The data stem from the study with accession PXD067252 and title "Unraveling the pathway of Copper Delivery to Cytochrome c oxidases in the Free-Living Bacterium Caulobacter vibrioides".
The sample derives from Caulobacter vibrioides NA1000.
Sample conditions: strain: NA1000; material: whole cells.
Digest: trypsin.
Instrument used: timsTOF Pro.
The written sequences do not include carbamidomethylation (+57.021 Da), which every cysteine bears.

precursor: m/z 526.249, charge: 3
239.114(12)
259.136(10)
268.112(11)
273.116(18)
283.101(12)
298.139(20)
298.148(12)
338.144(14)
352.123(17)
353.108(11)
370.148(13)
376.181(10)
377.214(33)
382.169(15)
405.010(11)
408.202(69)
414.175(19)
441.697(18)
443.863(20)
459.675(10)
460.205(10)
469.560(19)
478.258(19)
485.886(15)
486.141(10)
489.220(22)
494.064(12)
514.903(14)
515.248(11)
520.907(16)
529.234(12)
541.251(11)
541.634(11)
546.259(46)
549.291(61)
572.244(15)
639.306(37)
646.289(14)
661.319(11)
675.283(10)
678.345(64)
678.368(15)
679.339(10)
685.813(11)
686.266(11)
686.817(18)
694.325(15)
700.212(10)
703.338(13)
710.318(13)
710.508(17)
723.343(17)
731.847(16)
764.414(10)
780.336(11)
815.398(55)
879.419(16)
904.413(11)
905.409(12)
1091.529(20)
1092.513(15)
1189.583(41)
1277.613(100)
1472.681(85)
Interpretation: NGQSVFEHEATTTR
Confidence in the match: 99%
Also possible: nothing close
PTMs: none | Elemental formula: C65H101N21O25 | Share of listed intensity explained: 50% | Backbone bonds with an ion: 9 of 13 | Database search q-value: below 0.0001
Fragment assignments:
239.114(12) ?
259.136(10) y2-NH3
268.112(11) ?
273.116(18) GQS internal
283.101(12) b3-NH3
298.139(20) ?
298.148(12) ?
338.144(14) HEA internal
352.123(17) ?
353.108(11) ?
370.148(13) ?
376.181(10) ?
377.214(33) y3
382.169(15) ?
405.010(11) ?
408.202(69) y7^2
414.175(19) FEH internal
441.697(18) b8-NH3^2
443.863(20) ?
459.675(10) ?
460.205(10) ?
469.560(19) ?
478.258(19) y4
485.886(15) ?
486.141(10) ?
489.220(22) ?
494.064(12) ?
514.903(14) ?
515.248(11) ?
520.907(16) ?
529.234(12) ?
541.251(11) ?
541.634(11) ?
546.259(46) y9^2
549.291(61) y5
572.244(15) ?
639.306(37) y11^2
646.289(14) ?
661.319(11) y6-NH3
675.283(10) ?
678.345(64) y6
678.368(15) ?
679.339(10) ?
685.813(11) ?
686.266(11) ?
686.817(18) ?
694.325(15) y12-H2O^2
700.212(10) ?
703.338(13) y12^2
710.318(13) ?
710.508(17) ?
723.343(17) y13-NH3^2
731.847(16) y13^2
764.414(10) ?
780.336(11) ?
815.398(55) y7
879.419(16) ?
904.413(11) ?
905.409(12) ?
1091.529(20) y9
1092.513(15) ?
1189.583(41) ?
1277.613(100) y11
1472.681(85) ?